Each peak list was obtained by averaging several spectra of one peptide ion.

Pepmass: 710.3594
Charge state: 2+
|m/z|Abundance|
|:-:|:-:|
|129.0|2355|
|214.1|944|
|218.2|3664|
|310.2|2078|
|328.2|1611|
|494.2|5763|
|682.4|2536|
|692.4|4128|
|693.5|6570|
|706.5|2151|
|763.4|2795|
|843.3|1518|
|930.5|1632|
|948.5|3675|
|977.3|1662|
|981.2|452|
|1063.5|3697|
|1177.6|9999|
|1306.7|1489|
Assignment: IENDQGGVIFEAK
Assignment confidence: 0.99
Calculated mass: 1418.7042 Da; Intensity explained: 63%; Bonds covered: 8 of 12; From protein: Penicillin-binding protein 1A (mrcA, P02918); Protein positions: 595-607; Species: Escherichia coli; Residues the ladder does not order: Q5-G6, V8-I9, F10-E11, A12-K13
Assignments: 218.2 y2, 494.2 y4, 706.5 y6, 763.4 y7, 948.5 y9, 1063.5 y10, 1177.6 y11, 1306.7 y12, 129.0 y1-H2O, 930.5 y9-H2O

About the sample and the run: The sample derives from Escherichia coli. The method of fragmentation was HCD. Fragment m/z values are accurate only to about 0.5.